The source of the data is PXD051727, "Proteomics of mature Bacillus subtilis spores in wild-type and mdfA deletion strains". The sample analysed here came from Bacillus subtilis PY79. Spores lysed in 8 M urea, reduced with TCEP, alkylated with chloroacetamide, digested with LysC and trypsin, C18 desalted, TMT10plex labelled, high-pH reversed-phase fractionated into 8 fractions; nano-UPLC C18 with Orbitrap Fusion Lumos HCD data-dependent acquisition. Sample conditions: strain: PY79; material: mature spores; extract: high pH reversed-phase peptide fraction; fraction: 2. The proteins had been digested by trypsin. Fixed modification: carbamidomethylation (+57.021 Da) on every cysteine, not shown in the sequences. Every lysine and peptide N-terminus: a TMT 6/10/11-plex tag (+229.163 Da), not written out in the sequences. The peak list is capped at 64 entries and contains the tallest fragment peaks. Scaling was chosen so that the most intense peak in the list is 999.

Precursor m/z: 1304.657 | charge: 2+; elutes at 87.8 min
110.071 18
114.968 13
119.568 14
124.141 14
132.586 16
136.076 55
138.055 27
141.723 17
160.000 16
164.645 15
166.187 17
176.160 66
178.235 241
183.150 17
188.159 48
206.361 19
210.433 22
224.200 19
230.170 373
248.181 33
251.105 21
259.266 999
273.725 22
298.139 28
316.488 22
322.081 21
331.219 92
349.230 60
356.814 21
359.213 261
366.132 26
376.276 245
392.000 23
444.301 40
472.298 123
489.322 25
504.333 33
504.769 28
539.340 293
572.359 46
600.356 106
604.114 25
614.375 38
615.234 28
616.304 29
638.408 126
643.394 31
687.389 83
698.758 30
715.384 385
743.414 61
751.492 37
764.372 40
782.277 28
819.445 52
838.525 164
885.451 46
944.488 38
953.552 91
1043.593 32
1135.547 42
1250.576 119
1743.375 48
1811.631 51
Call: ELQDM(ox)SSYDLLDDSIVYK, probability 0.99
Theoretical neutral mass: 2607.3031 Da | Bonds covered: 10 of 17 | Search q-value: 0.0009 | Protein match: DNA integrity scanning protein DisA (disA, P37573) | Protein positions: 258-275 | Organism: Bacillus subtilis | Order not shown by the fragments: M5-D12
Interpreted peaks: {"imm(Y)": 136.076, "tag ion": 230.170, "a1": 331.219, "b1": 359.213, "internal SYD": 366.132, "y1": 376.276, "a2": 444.301, "b2": 472.298, "y2": 539.340, "a3": 572.359, "b3": 600.356, "y3": 638.408, "a4": 687.389, "b4": 715.384, "y4": 751.492, "y5": 838.525, "b6-CH4SO": 885.451, "y6": 953.552, "b8-CH4SO": 1135.547, "b9-CH4SO": 1250.576}